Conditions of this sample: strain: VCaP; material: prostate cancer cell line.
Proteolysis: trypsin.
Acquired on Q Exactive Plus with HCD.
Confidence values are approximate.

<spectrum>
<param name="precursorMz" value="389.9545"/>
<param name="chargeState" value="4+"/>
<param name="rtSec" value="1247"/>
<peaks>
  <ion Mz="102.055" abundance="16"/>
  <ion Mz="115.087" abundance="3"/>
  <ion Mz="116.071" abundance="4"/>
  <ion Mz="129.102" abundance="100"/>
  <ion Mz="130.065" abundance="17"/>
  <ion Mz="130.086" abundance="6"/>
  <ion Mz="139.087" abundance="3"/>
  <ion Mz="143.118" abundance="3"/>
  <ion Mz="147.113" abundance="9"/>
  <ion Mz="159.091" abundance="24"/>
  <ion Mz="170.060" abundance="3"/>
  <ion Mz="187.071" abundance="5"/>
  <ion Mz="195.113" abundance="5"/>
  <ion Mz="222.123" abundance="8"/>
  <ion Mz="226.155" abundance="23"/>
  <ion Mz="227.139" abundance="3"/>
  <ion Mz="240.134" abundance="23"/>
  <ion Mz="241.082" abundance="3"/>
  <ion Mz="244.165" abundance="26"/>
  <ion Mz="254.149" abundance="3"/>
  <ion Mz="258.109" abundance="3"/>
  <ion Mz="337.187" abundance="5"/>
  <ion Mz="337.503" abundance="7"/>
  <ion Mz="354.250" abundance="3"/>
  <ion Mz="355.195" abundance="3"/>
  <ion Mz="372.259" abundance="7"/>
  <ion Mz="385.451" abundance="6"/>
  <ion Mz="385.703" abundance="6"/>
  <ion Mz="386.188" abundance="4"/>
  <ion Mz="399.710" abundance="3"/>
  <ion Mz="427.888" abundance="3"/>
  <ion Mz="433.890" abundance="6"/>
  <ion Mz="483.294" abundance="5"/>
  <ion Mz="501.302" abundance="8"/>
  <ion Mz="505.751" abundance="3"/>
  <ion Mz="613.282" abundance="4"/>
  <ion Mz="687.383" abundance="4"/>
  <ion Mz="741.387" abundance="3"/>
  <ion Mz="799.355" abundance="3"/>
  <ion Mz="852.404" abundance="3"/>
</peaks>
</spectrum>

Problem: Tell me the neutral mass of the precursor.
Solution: Taking the proton mass 1.00728 off the m/z and then multiplying by 4 gives 1555.789 Da.

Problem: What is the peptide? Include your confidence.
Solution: EKPKEEEWEKPK (secure)

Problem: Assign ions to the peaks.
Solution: 102.055 a1, 129.102 y1-H2O, 130.086 y1-NH3, 147.113 y1, 159.091 imm(W), 226.155 y2-H2O, 227.139 y2-NH3, 240.134 b2-H2O, 244.165 y2, 337.187 b3-H2O, 354.250 y3-H2O, 355.195 b3, 372.259 y3, 385.451 p-H2O 4+, 385.703 p-H2O 4+ 13C, 399.710 y6-H2O 2+, 433.890 y10 3+, 483.294 b4, 501.302 y4, 613.282 internal PKEEE, 687.383 y5, 852.404 b7-H2O

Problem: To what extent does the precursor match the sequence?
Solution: The computed m/z is 389.9543; the error is therefore +0.4 ppm.

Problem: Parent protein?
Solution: Serrate RNA effector molecule homolog (SRRT, Q9BXP5), residues 394 to 405.